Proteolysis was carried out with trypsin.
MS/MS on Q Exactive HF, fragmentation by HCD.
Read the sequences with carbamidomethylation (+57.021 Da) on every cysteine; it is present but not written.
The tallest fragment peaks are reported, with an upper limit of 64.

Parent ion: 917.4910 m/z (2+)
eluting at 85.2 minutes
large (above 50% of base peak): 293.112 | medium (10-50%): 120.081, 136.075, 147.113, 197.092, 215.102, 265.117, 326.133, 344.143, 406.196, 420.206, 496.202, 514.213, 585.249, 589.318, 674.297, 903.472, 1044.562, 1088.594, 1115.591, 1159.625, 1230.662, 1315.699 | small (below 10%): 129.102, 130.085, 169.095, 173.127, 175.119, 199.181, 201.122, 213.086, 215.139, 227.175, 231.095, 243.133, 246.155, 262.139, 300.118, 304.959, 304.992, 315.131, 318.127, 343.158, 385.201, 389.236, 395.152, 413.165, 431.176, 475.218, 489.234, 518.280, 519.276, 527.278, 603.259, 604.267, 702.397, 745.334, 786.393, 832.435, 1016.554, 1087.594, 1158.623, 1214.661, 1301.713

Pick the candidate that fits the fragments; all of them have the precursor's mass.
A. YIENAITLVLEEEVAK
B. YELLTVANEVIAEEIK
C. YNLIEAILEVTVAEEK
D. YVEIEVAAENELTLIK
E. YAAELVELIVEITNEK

Answer: B

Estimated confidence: firm, 99%
What each peak is: y1+ at 147.11, y3+ at 389.24, y4+ at 518.28, y5+ at 589.32, y6+ at 702.40, y9+ at 1044.56, y10+ at 1115.59, y11+ at 1214.66, y12+ at 1315.70, b2+ at 293.11, b3+ at 406.20, b4+ at 519.28, y1-H2O+ at 129.10, y1-NH3+ at 130.09, a2+ at 265.12, int(TV-CO) at 173.13, int(LL-CO) at 199.18, int(TV) at 201.12, int(LT) at 215.14, int(LL) at 227.18, int(EL) at 243.13, int(ANE) at 315.13, int(NEV) at 343.16, imm Y at 136.08